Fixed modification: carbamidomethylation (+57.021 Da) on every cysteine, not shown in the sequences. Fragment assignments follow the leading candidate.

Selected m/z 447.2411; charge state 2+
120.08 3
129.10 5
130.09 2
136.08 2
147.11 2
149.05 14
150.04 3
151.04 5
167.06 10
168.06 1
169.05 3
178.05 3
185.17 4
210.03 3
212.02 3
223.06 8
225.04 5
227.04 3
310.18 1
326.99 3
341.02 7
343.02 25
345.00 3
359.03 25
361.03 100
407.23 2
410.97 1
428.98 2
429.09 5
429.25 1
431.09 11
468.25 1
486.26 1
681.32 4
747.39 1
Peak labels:
mz,ion
120.08,immonium F
129.10,y1-H2O
130.09,y1-NH3
147.11,y1
185.17,a2
681.32,y6
Putative IDs:
1) LVSDQFGK, probability 0.90
Chemical formula: C40H64N10O13; Explained intensity: 8%; Bond coverage: 2 of 7; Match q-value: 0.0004; Residues whose order the peaks leave open: L1-V2, S3-G7

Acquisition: The peptides come from proteins digested with trypsin. Measured on LTQ Orbitrap Elite (HCD).